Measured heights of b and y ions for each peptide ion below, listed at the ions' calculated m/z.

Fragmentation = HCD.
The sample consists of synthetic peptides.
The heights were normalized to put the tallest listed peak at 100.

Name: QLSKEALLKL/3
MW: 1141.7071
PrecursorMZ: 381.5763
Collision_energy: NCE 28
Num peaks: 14
132.102 50 y1
242.150 5 b2
243.686 7 y4++
260.197 100 y2
329.182 6 b3
373.281 84 y3
407.773 11 y7++
451.289 41 y8++
486.365 43 y4
506.314 44 b9++
507.832 7 y9++
557.402 32 y5
686.445 26 y6
901.572 4 y8

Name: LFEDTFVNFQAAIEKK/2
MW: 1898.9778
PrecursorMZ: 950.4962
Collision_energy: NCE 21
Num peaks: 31
147.113 18 y1
261.160 32 b2
275.208 40 y2
390.202 8 b3
404.250 40 y3
505.229 21 b4
517.334 19 y4
588.372 19 y5
606.277 25 b5
659.409 23 y6
698.385 46 y12++
753.345 35 b6
755.899 37 y13++
787.467 19 y7
820.420 86 y14++
852.414 37 b7
893.954 23 y15++
934.536 39 y8
966.457 12 b8
1048.579 100 y9
1113.525 13 b9
1147.647 77 y10
1241.584 10 b10
1294.715 49 y11
1312.621 11 b11
1383.658 14 b12
1395.763 28 y12
1496.742 21 b13
1510.790 19 y13
1625.785 20 b14
1639.833 17 y14

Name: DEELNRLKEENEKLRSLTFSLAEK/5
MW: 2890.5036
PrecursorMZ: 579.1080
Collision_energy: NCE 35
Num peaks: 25
147.113 100 y1
230.642 6 y4++
245.077 82 b2
274.158 5 y5++
276.155 36 y2
347.193 82 y3
374.119 19 b3
460.277 44 y4
547.309 69 y5
588.988 7 y15+++
632.867 30 y11++
694.377 32 y6
696.914 28 y12++
699.703 9 b17+++
733.385 44 b18+++
761.435 20 y13++
782.408 18 b19+++
795.425 9 y7
802.443 18 y20+++
811.419 27 b20+++
818.457 25 y14++
840.138 11 y21+++
882.978 12 y15++
947.499 20 y16++
995.541 8 y9

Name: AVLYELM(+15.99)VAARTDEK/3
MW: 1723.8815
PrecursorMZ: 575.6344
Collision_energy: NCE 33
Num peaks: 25
147.113 32 y1
171.113 100 b2
276.155 57 y2
284.197 27 b3
360.188 5 y6++
391.182 6 y3
395.706 1 y7++
445.241 4 y8++
447.260 2 b4
492.230 6 y4
518.758 24 y9++
575.300 71 y10++
576.303 17 b5
639.822 62 y11++
648.331 11 y5
719.368 24 y6
721.353 79 y12++
777.895 57 y13++
790.405 52 y7
836.422 2 b7
889.474 42 y8
1036.509 22 y9
1149.593 13 y10
1278.636 8 y11
1441.699 2 y12

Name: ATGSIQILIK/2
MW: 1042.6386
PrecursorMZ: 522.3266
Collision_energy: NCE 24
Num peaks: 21
147.113 17 y1
173.092 47 b2
230.114 1 b3
260.197 11 y2
317.146 6 b4
364.257 2 y6++
373.281 7 y3
407.773 1 y7++
430.230 2 b5
436.284 4 y8++
486.365 7 y4
486.808 25 y9++
558.288 2 b6
614.424 22 y5
671.372 3 b7
727.508 16 y6
784.456 4 b8
814.540 12 y7
871.561 100 y8
897.540 3 b9
972.609 3 y9

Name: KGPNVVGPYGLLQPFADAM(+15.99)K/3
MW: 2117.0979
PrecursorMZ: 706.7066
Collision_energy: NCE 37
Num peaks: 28
147.113 10 y1
186.124 2 b2
283.176 2 b3
294.148 19 y2
326.692 3 b7++
365.185 25 y3
375.219 7 b8++
397.219 3 b4
398.189 20 y7++
456.751 2 b9++
480.212 16 y4
485.261 10 b10++
496.288 15 b5
541.803 1 b11++
551.249 25 y5
595.356 23 b6
652.378 47 b7
685.345 1 y12++
698.318 18 y6
749.430 1 b8
795.371 82 y7
912.494 11 b9
923.429 4 y8
969.515 100 b10
1036.513 3 y9
1082.599 59 b11
1195.683 13 b12
1323.742 3 b13

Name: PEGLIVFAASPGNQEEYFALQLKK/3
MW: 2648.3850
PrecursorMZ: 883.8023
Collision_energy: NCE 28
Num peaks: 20
147.113 18 y1
227.103 44 b2
275.208 13 y2
284.124 58 b3
388.292 13 y3
397.208 93 b4
510.292 82 b5
516.350 19 y4
609.361 43 b6
700.472 17 y6
756.429 39 b7
827.466 20 b8
832.936 100 y14++
876.452 48 y15++
898.503 23 b9
947.489 28 y17++
985.535 32 b10
1021.023 40 y18++
1070.557 47 y19++
1268.688 27 y10

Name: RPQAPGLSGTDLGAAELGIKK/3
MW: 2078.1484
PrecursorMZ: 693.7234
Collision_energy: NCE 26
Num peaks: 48
147.113 9 y1
254.161 4 b2
275.208 12 y2
360.711 3 b7++
379.742 3 y7++
382.220 5 b3
404.227 6 b8++
415.261 5 y8++
432.738 3 b9++
443.771 17 y9++
445.313 12 y4
453.257 20 b4
483.262 9 b10++
500.314 25 y10++
540.775 53 b11++
557.827 8 y11++
558.397 11 y5
597.317 18 b12++
607.331 11 b6
608.351 10 y12++
625.828 31 b13++
636.862 10 y13++
661.347 18 b14++
680.378 12 y14++
687.440 16 y6
696.865 8 b15++
720.415 40 b7
758.477 35 y7
761.386 9 b16++
807.447 19 b8
813.957 3 y17++
817.928 3 b17++
829.514 22 y8
846.439 8 b18++
864.469 14 b9
886.536 100 y9
902.981 4 b19++
962.031 2 y20++
965.516 8 b10
967.029 2 b20++
999.620 17 y10
1080.543 47 b11
1114.647 16 y11
1193.627 6 b12
1215.694 3 y12
1250.649 3 b13
1272.716 4 y13
1359.748 4 y14

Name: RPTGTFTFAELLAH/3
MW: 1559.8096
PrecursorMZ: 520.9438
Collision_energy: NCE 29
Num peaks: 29
156.077 84 y1
227.114 68 y2
254.161 4 b2
257.143 1 b5++
291.666 1 y5++
327.184 6 y6++
330.677 3 b6++
340.198 43 y3
355.209 2 b3
381.201 39 b7++
400.719 12 y7++
412.230 5 b4
451.243 4 y8++
453.282 54 y4
454.735 14 b8++
490.253 15 b9++
513.278 44 b5
554.775 4 b10++
582.325 73 y5
611.317 1 b11++
653.362 100 y6
660.346 71 b6
761.394 86 b7
800.430 36 y7
901.478 8 y8
908.462 32 b8
979.500 10 b9
1108.542 9 b10
1221.626 1 b11